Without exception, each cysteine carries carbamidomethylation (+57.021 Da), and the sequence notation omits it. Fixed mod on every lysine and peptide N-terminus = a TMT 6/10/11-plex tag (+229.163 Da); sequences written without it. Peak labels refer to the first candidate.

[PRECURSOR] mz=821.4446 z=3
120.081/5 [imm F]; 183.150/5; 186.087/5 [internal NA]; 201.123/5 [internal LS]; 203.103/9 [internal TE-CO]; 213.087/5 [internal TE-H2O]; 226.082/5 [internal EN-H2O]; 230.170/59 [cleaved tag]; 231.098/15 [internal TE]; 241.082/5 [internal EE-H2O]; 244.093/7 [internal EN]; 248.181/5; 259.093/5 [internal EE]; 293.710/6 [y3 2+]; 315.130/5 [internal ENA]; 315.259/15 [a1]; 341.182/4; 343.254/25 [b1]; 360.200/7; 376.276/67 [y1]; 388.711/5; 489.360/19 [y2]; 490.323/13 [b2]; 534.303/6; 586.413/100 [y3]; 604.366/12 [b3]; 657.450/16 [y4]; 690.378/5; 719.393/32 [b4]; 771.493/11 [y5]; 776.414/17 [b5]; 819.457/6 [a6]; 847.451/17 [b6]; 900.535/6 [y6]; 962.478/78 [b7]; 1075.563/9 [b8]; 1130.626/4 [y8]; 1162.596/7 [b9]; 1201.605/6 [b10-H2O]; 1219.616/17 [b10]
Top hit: IFNN[Deamidated]GADLSGITEENAPLK
How sure: confident
Modified residues: deamidation on N4; Precursor error: +0.6 ppm; Backbone bonds with an ion: 17 of 18; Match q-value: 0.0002; Precursor neutral mass: 2461.312 Da; Stretches of unproven order: T12-E13

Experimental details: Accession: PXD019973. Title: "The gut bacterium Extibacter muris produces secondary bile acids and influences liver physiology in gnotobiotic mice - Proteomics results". Sample origin: Mus musculus. The sample: material: liver. Cleavage enzyme: trypsin. Instrument for these spectra: Q Exactive HF.